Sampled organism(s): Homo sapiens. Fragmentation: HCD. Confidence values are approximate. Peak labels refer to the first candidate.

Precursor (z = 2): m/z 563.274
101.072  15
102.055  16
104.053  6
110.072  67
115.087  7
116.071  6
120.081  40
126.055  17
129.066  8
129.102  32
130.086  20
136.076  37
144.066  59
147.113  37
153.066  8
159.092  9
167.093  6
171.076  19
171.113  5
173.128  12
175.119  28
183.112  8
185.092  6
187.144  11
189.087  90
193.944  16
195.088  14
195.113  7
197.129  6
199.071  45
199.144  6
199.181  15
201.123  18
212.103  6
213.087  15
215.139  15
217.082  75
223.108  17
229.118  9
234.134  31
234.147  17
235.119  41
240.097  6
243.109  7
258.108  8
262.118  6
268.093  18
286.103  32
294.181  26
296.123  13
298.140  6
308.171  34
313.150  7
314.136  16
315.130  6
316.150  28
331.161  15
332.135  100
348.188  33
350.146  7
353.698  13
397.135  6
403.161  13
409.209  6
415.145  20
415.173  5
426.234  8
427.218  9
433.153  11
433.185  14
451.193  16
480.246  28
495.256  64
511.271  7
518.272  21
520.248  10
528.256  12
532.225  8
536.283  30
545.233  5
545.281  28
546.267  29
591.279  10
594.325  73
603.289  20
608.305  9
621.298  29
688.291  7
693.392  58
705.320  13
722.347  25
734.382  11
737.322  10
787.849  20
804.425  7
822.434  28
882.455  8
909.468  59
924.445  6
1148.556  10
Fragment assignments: {"y(1) +K": 147.113, "y(2) +S": 234.147, "y(3) +N": 348.188, "y(4) +F": 495.256, "y(5) +V": 594.325, "y(6) +V": 693.392, "y(7) +E": 822.434, "y(8) +S": 909.468, "b(2) +DT": 217.082, "b(4) +SE": 433.153, "b(5) +V": 532.225, "y(1)-H2O": 129.102, "y(1)-NH3": 130.086, "y(3)-NH3": 331.161, "y(7)-H2O": 804.425, "b(2)-H2O": 199.071, "b(3)-H2O": 286.103, "b(4)-H2O": 415.145, "a(2)": 189.087, "SEV-H2O internal": 298.140, "SEV internal": 316.150, "immonium E": 102.055, "immonium F": 120.081}
Call: DTSEVVFNSK (secure)
Modified residues: none
Calculated mass: 1124.5350 Da
Share of listed intensity explained: 40%
Organism: Homo sapiens
Order not shown by the fragments: D1-T2